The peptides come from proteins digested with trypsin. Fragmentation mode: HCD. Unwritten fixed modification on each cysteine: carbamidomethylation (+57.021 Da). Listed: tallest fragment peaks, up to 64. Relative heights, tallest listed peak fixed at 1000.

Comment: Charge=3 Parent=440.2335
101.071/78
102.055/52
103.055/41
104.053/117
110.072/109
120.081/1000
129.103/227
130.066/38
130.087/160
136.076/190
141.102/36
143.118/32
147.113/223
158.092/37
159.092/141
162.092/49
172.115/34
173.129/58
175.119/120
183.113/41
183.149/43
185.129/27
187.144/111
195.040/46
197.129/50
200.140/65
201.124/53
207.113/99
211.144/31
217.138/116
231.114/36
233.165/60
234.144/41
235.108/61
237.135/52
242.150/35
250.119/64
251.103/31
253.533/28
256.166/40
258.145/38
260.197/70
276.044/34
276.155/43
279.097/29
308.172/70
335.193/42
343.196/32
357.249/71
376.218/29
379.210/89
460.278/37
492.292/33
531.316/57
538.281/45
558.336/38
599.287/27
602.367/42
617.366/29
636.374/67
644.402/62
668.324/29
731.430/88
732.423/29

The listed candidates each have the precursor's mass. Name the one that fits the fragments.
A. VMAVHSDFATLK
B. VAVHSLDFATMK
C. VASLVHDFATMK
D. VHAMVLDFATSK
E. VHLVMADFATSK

D - VHAMVLDFATSK.

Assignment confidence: 0.99
Peak labels:
147.11 → y_1
234.14 → y_2
335.19 → y_3
668.32 → y_6
237.14 → b_2
308.17 → b_3
538.28 → b_5
129.10 → y_1-18
130.09 → y_1-17
104.05 → imm M
110.07 → imm H
120.08 → imm F